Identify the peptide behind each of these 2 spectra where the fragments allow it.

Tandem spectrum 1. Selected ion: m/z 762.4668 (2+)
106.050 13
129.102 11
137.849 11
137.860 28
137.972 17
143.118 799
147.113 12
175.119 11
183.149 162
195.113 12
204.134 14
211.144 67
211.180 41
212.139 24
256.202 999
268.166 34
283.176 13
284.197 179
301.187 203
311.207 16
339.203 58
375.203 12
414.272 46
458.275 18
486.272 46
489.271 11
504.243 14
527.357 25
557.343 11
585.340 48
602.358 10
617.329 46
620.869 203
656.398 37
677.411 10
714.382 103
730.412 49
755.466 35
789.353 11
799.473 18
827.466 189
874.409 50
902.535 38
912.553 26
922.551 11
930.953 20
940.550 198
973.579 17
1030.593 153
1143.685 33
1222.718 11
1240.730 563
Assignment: (cam)-IIPIGAFVEILPGK
Reliability: 0.80
Matched peaks:
| m/z | ion |
|---|---|
| 256.20 | a(2) |
| 143.12 | a(1) |
| 1240.73 | y(12) |
| 301.19 | y(3) |
| 620.87 | y(12)++ |
| 284.20 | b(2) |
| 183.15 | internal IP-CO |
| 1030.59 | y(10) |
| 211.14 | internal IP |
| 339.20 | internal PIGA |
| 585.34 | internal PIGAFV |
| 486.27 | internal PIGAF |
| 414.27 | y(4) |
| 902.54 | y(8) |
| 656.40 | y(6) |
| 755.47 | y(7) |
| 268.17 | internal PIG |
| 1143.69 | y(11) |
| 527.36 | y(5) |
| 973.58 | y(9) |
| 204.13 | y(2) |
| 283.18 | y(3)-H2O |
| 147.11 | y(1) |
| 375.20 | internal GAFV |
| 129.10 | y(1)-H2O |
| 489.27 | internal FVEI |
| 1222.72 | y(12)-H2O |
| 677.41 | y(13)++ |

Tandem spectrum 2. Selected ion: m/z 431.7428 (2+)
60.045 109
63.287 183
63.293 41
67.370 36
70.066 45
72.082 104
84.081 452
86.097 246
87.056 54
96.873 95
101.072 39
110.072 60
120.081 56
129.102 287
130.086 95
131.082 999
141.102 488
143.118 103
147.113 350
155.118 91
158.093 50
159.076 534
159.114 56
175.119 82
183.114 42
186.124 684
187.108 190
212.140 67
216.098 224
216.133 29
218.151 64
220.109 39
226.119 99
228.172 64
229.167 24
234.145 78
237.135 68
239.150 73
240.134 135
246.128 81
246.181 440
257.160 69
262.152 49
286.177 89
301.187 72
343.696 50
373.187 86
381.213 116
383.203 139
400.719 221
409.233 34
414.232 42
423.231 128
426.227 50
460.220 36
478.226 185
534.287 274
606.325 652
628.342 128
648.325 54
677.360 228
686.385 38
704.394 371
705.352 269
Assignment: K(cam)APQFSK
Reliability: 0.50
Lower-ranked matches: (cam)-KAPQFSK - 0.40
The site of the modification is ambiguous.
Matched peaks for the leading candidate:
| m/z | ion |
|---|---|
| 606.33 | y(5) |
| 84.08 | imm. K-NH3 |
| 147.11 | y(1) |
| 129.10 | y(1)-H2O |
| 677.36 | y(6) |
| 240.13 | b(2)-NH3 |
| 423.23 | parent-NH3++ |
| 381.21 | y(3) |
| 60.05 | imm. S |
| 130.09 | y(1)-NH3 |
| 234.15 | y(2) |
| 239.15 | b(2)-H2O |
| 257.16 | b(2) |
| 120.08 | imm. F |
| 70.07 | imm. P |
| 101.07 | imm. Q |
| 216.13 | y(2)-H2O |
| 229.17 | a(2) |

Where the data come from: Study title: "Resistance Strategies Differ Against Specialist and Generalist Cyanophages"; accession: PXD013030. Conditions of this sample: organism: Synechococcus; treatment: cyanophage infection. Protein cleavage by trypsin. For these measurements the instrument was Q Exactive and fragmentation was done by HCD.